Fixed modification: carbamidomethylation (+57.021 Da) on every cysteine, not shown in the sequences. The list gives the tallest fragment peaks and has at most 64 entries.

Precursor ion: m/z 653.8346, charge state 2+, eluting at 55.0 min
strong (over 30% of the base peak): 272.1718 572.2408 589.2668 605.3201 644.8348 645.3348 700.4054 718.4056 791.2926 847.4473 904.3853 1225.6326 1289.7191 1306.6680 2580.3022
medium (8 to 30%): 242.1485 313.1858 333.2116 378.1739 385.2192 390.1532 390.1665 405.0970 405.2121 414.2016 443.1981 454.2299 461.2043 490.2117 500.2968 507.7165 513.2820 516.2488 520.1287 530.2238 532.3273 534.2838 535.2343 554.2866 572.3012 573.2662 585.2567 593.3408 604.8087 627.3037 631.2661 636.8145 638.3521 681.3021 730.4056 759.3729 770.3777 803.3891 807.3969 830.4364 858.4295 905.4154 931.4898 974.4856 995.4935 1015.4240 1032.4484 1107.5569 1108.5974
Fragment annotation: 333.2116 y3, 534.2838 y5, 605.3201 y6, 718.4056 y7, 847.4473 y8, 1107.5569 y10, 554.2866 y10²⁺, 313.1858 b3, 589.2668 b5, 443.1981 b4-NH3, 572.2408 b5-NH3, 638.3521 b6-CH4SO, 644.8348 prec-H2O²⁺, 1306.6680 prec, 390.1665 int(LM[Oxidation]E), 461.2043 int(ALM[Oxidation]E), 645.3348 prec-H2O²⁺ M+1
Proposed sequence: QALM[Oxidation]EIANSVSK
Probability correct: 0.99
Calculated mass: 1305.6599 Da
Mass error: -4.0 ppm
Intensity explained: 38%
Bonds covered: 7 of 11
Neutral mass: 1305.655 Da
Residues the ladder does not order: Q1-A2, N8-S9, V10-K12

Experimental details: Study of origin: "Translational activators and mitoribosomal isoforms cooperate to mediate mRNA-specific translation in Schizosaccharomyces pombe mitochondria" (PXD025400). Sample: Schizosaccharomyces pombe 927. Sample conditions: material: mitochondria; extract: anti-cMyc immunoprecipitate. Proteolysis: trypsin. Instrument = timsTOF Pro.